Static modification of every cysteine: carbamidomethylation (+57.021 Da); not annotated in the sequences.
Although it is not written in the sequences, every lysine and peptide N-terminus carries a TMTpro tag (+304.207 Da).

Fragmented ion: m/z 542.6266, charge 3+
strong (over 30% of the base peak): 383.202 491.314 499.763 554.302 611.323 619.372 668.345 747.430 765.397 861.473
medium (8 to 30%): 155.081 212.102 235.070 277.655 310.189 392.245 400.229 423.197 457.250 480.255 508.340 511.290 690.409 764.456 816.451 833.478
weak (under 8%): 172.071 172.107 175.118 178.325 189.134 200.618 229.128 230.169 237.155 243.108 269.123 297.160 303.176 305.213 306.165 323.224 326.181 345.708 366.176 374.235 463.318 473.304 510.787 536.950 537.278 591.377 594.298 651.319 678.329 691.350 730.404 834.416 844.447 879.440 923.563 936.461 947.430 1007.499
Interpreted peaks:
* 189.134 = y1 +R(me)
* 303.176 = y3 +GG
* 400.229 = y4 +P
* 200.618 = y4^2
* 457.250 = y5 +G
* 229.128 = y5^2
* 554.302 = y6 +P
* 277.655 = y6^2
* 611.323 = y7 +G
* 306.165 = y7^2
* 668.345 = y8 +G
* 765.397 = y9 +P
* 383.202 = y9^2
* 879.440 = y10 +N
* 936.461 = y11 +G
* 1007.499 = y12 +A
* 392.245 = b1 +S
* 491.314 = b2 +V
* 619.372 = b3 +Q
* 690.409 = b4 +A
* 747.430 = b5 +G
* 861.473 = b6 +N
* 172.107 = y1-NH3
* 537.278 = y6-NH3
* 594.298 = y7-NH3
* 651.319 = y8-NH3
* 473.304 = b2-H2O
* 730.404 = b5-NH3
* 844.447 = b6-NH3
* 463.318 = a2
* 591.377 = a3
* 833.478 = a6
* 536.950 = precursor-NH3^3
* 155.081 = internal PG
* 172.071 = internal GN
* 212.102 = internal NP
* 243.108 = internal AGN
* 269.123 = internal GNP
* 366.176 = internal PGGPG
* 305.213 = intact tag
Proposed peptides:
- SVQAGNPGGPGPGGR(me) 90%
PTMs: methylation on R15
Precursor mass error: -1.6 ppm
Share of listed intensity explained: 80%
Backbone bonds with an ion: 13 of 14
Protein: Far upstream element-binding protein 1 (FUBP1, Q96AE4)
Protein positions: 345-359
Protein's organism: Homo sapiens

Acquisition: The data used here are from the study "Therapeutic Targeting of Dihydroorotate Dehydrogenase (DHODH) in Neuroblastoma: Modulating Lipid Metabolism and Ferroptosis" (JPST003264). The biological source of the sample is Homo sapiens. Conditions of this sample: strain: SK-N-BE(2)C; material: cells; medium: DMEM with 10% fetal bovine serum; mixed conditions: Regorafenib vs DMSO vehicle, DHODH shRNA knockdown vs LacZ control; fraction: fraction 7. Protease: trypsin. Fragmentation: HCD; instrument: Orbitrap Fusion Lumos.